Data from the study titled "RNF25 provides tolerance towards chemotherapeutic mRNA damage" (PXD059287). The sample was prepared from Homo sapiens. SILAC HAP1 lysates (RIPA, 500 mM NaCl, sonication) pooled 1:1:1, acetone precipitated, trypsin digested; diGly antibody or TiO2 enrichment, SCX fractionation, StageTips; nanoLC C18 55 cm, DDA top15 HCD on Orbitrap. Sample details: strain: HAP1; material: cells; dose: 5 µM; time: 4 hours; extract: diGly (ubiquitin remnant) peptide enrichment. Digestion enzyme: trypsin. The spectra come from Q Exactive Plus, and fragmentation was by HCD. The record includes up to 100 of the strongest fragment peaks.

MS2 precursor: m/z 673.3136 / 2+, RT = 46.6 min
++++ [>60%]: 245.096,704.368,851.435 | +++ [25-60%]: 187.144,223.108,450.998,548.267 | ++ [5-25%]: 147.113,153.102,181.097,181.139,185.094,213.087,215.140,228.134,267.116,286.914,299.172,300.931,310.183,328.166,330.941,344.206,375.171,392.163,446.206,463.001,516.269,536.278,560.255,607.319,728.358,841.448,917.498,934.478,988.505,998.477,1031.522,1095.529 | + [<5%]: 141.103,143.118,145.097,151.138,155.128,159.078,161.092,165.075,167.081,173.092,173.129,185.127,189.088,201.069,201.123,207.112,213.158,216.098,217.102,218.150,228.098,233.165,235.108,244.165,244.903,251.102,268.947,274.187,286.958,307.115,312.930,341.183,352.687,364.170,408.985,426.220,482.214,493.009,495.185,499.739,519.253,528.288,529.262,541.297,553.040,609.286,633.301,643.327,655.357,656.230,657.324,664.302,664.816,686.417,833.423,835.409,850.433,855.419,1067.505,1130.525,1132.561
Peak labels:
181.139 y1
223.108 a2
251.102 b2
310.183 y2
352.687 y6++
392.163 internal-PM(+15.99)F
426.220 y7++
495.185 b4
499.739 y8++
516.269 y9-CH4SO++
519.253 y4-NH3
536.278 y4
548.267 y9++
560.255 internal-PM(+15.99)FPA
607.319 y5
664.302 precursor-H2O++
704.368 y6
833.423 y7-H2O
851.435 y7
934.478 y8-CH4SO
998.477 y8
1031.522 y9-CH4SO
1095.529 y9
Possible sequences:
  SYPM(+15.99)FPAPEER(+6.02)	99%
Modified residues: oxidation on M4 and a heavy SILAC label on R11
Calculated monoisotopic mass: 1344.6116 Da
Bond coverage: 8 of 10
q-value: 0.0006
From protein: Cleavage and polyadenylation specificity factor subunit 2 (CPSF2, Q9P2I0)
Organism: Homo sapiens